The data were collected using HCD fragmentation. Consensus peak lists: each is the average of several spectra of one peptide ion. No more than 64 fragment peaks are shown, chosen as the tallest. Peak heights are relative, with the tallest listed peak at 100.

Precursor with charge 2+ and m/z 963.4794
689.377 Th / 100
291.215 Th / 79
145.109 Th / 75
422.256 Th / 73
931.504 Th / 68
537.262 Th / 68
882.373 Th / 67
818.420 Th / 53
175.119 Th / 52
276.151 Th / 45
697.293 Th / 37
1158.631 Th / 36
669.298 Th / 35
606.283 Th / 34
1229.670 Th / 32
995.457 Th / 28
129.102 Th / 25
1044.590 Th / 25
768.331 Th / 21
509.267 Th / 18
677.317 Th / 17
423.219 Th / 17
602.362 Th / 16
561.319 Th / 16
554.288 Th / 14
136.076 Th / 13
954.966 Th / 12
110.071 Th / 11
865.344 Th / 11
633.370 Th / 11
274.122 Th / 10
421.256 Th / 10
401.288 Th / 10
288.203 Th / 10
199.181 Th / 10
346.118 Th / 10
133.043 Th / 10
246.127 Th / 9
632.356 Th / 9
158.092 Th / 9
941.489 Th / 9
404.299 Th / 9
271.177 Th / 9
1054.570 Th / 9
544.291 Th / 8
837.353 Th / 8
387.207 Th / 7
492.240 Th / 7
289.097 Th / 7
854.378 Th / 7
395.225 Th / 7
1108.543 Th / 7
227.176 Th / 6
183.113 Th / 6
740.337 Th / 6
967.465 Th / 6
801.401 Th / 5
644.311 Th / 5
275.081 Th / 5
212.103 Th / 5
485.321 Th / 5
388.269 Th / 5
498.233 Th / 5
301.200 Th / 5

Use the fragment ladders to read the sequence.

Precursor: m/z 963.4794; charge: 2+; neutral mass: 1924.944 Da.

From a start of water plus a proton (19.018), the y ions read from the C-terminal end:
y1 175.119: +156.101 = R
y2 288.203: +113.084 = L/I
y3 401.288: +113.085 = L/I
y 561.319: +160.031 = tentatively C + G, order unknown
y 632.356: +71.037 = A
y 689.377: +57.021 = G
y 818.420: +129.043 = E
y 931.504: +113.084 = L/I
y 1044.590: +113.086 = L/I
y 1158.631: +114.041 = N
y 1229.670: +71.039 = A
Delta mass, final y ion to intact peptide (MH+): 696.28 = a gap (residues unknown)

For the b series, read from the N-terminus and start from a proton (1.007):
b1 276.151: +275.144 = M with the terminal +144.10
b2 423.219: +147.068 = F
b3 537.262: +114.043 = N
b 697.293: +160.031 = tentatively C + G, order unknown
b 768.331: +71.038 = A
b 882.373: +114.042 = N
b 995.457: +113.084 = L/I
b 1108.543: +113.086 = L/I

These singly charged ions give only part of the sequence: (+144.10)-MFN{160.031}ANLLEGA{160.031}LLR. L = Leu or Ile.

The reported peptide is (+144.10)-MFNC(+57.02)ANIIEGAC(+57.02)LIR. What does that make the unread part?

C(+57.02) weighs 160.031, for the gap of 160.031.
C(+57.02) weighs 160.031, for the gap of 160.031.
Whole peptide: calculated 1924.944 Da, measured 1924.944.

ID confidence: 0.99
Ions assigned: 133.043 -> imm C(cam) | 145.109 -> tag ion | 158.092 -> y1-NH3 | 175.119 -> y1 | 199.181 -> internal II-CO | 227.176 -> internal II | 246.127 -> internal C(+57.02)L-CO | 271.177 -> y2-NH3 | 274.122 -> internal C(+57.02)L | 275.081 -> internal NC(+57.02) | 276.151 -> b1 | 288.203 -> y2 | 289.097 -> internal GAC(+57.02) | 346.118 -> internal NC(+57.02)A | 387.207 -> internal C(+57.02)LI | 395.225 -> a2 | 401.288 -> y3 | 423.219 -> b2 | 509.267 -> a3 | 537.262 -> b3 | 544.291 -> y4-NH3 | 561.319 -> y4 | 632.356 -> y5 | 669.298 -> a4 | 689.377 -> y6 | 697.293 -> b4 | 740.337 -> a5 | 768.331 -> b5 | 801.401 -> y7-NH3 | 818.420 -> y7 | 854.378 -> a6 | 865.344 -> b6-NH3 | 882.373 -> b6 | 931.504 -> y8 | 954.966 -> prec-NH3^2+ | 967.465 -> a7 | 995.457 -> b7 | 1044.590 -> y9 | 1108.543 -> b8 | 1158.631 -> y10 | 1229.670 -> y11